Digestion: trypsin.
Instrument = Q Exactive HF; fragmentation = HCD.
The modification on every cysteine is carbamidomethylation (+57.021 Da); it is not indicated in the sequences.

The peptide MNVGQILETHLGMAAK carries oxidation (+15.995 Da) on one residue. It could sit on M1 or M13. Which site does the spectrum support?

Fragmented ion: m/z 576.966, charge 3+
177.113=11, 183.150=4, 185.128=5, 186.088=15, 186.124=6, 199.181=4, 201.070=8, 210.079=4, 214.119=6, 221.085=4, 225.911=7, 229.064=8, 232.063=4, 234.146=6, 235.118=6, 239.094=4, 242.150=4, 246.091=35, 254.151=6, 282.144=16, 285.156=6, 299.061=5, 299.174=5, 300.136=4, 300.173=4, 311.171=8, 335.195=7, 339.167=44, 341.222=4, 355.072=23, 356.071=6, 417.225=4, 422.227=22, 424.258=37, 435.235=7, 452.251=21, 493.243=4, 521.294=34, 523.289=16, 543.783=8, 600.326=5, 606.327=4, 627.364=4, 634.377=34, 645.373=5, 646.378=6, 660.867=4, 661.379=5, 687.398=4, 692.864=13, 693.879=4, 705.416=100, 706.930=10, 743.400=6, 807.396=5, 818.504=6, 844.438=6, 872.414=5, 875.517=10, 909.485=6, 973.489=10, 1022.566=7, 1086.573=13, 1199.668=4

M13 carries the modification: MNVGQILETHLGM(+15.99)AAK. It is M13, and not M1, that fits b2 at 246.091, y13++ at 692.864 and y10 at 1086.573.

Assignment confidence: very strong
Fragment assignments: 493.243 y5; 606.327 y6; 743.400 y7; 844.438 y8; 973.489 y9; 1086.573 y10; 543.783 y10++; 1199.668 y11; 600.326 y11++; 692.864 y13++; 246.091 b2; 909.485 y9-CH4SO; 1022.566 y10-CH4SO; 660.867 y13-CH4SO++; 229.064 b2-NH3